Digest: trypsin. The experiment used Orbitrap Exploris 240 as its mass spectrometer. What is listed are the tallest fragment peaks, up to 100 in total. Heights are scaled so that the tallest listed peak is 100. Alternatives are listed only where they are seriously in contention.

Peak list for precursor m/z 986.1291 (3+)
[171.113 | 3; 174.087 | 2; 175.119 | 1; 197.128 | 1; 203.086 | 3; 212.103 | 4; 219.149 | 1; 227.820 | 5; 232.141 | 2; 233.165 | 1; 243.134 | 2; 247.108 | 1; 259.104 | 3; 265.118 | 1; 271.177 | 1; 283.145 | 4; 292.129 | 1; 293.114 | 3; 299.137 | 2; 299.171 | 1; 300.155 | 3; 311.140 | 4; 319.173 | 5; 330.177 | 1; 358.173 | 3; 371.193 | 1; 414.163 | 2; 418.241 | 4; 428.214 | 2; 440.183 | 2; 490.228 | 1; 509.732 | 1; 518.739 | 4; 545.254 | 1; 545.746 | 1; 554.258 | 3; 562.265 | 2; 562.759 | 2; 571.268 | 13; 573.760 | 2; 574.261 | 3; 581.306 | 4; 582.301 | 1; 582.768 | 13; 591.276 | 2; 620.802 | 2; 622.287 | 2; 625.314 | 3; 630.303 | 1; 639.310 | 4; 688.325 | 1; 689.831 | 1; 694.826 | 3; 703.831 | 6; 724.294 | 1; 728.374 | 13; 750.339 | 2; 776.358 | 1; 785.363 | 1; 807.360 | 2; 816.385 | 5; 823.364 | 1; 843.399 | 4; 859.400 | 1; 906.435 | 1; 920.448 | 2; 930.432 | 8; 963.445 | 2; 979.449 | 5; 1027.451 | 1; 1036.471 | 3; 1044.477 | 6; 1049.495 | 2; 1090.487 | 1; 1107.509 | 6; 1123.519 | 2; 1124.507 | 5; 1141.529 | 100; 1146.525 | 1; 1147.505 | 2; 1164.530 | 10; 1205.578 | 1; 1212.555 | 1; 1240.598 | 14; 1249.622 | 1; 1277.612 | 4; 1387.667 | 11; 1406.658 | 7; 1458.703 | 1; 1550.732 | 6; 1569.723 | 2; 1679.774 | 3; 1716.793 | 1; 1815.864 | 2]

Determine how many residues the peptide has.
27 residues long.

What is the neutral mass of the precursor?
From (m/z − 1.00728) × 3 we get 2955.365 Da.

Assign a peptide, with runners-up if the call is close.
NSGVKDSQYGAGLEYFVPNSDFYVSGR, 99%

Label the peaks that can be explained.
mz,ion
171.113,int GL
174.087,a2
175.119,y1
197.128,int VP
212.103,int PN
232.141,y2
243.134,int LE
259.104,b3
265.118,int EY-CO
283.145,int YF-CO
292.129,int QY
293.114,int EY
299.137,int PNS
299.171,int GAGL
300.155,int GLE
311.140,int YF
319.173,y3
330.177,a4
358.173,b4
371.193,int AGLE
414.163,int PNSD
418.241,y4
440.183,int EYF
490.228,b9²⁺
509.732,b10-H2O²⁺
518.739,b10²⁺
545.254,b11-H2O²⁺
545.746,b11-NH3²⁺
554.258,b11²⁺
562.265,y10-H2O²⁺
562.759,y10-NH3²⁺
571.268,y10²⁺
573.760,b12-H2O²⁺
574.261,b12-NH3²⁺
581.306,y5
582.768,b12²⁺
620.802,y11²⁺
630.303,b13-H2O²⁺
639.310,b13²⁺
688.325,b7
694.826,b14-H2O²⁺
703.831,b14²⁺
724.294,int PNSDFY
728.374,y6
776.358,b15-H2O²⁺
785.363,b15²⁺
816.385,b8
843.399,y7
930.432,y8
979.449,b9
1027.451,y9-NH3
1036.471,b10
1044.477,y9
1090.487,b11-NH3
1107.509,b11
1123.519,y10-H2O
1124.507,y10-NH3
1141.529,y10
1146.525,b12-H2O
1147.505,b12-NH3
1164.530,b12
1240.598,y11
1249.622,a13
1277.612,b13
1387.667,y12
1406.658,b14
1550.732,y13
1569.723,b15
1679.774,y14
1716.793,b16
1815.864,b17

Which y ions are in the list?
y1, y2, y3, y4, y5, y6, y7, y8, y9, y10, y11, y12, y13 and y14.

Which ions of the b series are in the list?
b3, b4, b7, b8, b9, b10, b11, b12, b13, b14, b15, b16 and b17.

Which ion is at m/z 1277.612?
The ion observed at m/z 1277.612 is b13. It represents the first 13 residues (NSGVKDSQYGAGL), charge 1+.

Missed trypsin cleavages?
Count: 1. Location: after K5.